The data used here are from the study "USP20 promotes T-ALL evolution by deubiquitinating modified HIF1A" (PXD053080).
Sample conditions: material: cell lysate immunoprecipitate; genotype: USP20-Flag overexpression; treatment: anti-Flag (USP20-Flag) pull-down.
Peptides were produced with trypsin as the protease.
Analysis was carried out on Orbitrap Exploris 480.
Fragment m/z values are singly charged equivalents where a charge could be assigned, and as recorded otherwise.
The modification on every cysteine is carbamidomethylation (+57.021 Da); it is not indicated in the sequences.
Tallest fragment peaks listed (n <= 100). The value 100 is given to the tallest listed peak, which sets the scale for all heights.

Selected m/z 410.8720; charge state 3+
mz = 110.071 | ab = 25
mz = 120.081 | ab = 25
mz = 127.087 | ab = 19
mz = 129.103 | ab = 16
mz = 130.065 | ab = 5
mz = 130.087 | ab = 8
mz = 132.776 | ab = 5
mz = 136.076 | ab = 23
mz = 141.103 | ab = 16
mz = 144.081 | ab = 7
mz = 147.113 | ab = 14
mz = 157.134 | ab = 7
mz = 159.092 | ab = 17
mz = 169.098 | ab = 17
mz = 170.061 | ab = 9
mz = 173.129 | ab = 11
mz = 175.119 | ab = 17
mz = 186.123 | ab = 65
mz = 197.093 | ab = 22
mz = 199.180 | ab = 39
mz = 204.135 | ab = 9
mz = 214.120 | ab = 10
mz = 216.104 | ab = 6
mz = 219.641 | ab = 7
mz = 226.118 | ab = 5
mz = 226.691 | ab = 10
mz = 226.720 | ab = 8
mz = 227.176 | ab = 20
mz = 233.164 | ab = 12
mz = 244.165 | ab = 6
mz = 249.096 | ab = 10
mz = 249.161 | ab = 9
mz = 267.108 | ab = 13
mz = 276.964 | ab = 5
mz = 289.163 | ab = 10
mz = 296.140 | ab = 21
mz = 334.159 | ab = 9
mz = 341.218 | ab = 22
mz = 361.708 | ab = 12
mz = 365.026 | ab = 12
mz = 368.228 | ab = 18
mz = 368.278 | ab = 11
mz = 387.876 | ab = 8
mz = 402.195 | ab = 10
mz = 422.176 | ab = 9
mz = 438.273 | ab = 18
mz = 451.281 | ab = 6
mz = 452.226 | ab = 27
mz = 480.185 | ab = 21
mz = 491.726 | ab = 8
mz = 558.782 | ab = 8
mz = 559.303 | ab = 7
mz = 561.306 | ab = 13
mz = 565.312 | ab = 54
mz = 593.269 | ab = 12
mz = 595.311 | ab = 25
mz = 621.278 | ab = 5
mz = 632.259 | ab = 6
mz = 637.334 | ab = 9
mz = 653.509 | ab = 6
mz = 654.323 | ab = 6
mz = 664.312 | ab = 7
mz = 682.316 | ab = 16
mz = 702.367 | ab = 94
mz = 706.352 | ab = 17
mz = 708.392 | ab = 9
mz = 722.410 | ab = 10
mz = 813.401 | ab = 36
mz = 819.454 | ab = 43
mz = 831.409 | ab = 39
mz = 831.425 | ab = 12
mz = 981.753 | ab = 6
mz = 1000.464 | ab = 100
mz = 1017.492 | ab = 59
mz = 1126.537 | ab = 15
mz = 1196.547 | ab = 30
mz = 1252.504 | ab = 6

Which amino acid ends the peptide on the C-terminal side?
Arginine (R)

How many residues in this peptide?
It has 9 residues.

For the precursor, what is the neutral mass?
1229.594 Da = 3 × (m/z − 1.00728).

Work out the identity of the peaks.
y7-NH3 at 1000.464; y5 at 702.367; a2 at 186.123; y7 at 1017.492; y4 at 565.312; y6 at 831.409; y6-H2O at 813.401; y3 at 452.226; imm H at 110.071; imm Y at 136.076; b2-NH3 at 197.093; imm W at 159.092; y1 at 175.119; int(EH) at 267.108; b2 at 214.120; y2 at 289.163; int(EH-H2O) at 249.096; y8++ at 558.782

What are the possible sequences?
NVWEHLYNR (very strong)

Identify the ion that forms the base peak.
The ion observed at m/z 1000.464 is y7-NH3. It represents the last 7 residues (WEHLYNR), charge 1+ after loss of ammonia.